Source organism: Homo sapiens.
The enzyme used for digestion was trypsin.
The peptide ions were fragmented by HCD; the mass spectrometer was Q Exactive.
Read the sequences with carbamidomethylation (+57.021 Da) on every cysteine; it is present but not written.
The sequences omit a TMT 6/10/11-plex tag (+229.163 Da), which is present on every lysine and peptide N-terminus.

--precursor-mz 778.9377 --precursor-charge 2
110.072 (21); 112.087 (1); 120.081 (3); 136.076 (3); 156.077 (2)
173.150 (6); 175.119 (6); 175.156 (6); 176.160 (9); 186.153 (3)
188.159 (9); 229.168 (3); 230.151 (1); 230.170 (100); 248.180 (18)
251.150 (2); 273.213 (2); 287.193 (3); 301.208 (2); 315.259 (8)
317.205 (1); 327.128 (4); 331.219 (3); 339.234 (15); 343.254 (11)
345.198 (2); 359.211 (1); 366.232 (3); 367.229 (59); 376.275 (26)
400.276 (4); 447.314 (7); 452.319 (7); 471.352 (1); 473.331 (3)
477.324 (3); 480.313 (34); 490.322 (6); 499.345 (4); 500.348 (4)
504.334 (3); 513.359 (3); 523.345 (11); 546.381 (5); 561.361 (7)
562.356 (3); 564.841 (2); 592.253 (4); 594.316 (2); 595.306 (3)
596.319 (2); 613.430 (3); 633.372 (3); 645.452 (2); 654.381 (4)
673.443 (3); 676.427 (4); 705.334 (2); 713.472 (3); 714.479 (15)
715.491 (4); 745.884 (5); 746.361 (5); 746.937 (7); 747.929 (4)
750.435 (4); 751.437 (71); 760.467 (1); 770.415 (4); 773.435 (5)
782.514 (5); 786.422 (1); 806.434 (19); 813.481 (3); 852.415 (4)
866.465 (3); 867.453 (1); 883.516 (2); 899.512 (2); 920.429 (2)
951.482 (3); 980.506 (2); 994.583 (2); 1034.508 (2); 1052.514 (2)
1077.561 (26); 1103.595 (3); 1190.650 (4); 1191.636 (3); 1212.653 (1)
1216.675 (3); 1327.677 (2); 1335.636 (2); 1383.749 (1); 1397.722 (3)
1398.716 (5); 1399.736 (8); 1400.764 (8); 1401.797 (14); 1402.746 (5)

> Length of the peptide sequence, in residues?
9 residues.

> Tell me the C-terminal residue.
K, that is, lysine.

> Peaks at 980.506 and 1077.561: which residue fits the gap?
Peak-to-peak difference 97.055; matches proline (P), residue mass 97.053.

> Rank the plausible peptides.
1) HLPNDPMFK (near certain)

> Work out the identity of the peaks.
110.072 -> imm. H | 120.081 -> imm. F | 230.170 -> cleaved tag | 327.128 -> internal PND | 339.234 -> a1 | 367.229 -> b1 | 376.275 -> y1 | 452.319 -> a2 | 480.313 -> b2 | 523.345 -> y2 | 654.381 -> y3 | 751.437 -> y4 | 806.434 -> b5 | 866.465 -> y5 | 980.506 -> y6 | 1077.561 -> y7 | 1190.650 -> y8

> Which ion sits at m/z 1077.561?
The ion at m/z 1077.561 is y7, corresponding to the last 7 residues (PNDPMFK), charge 1+.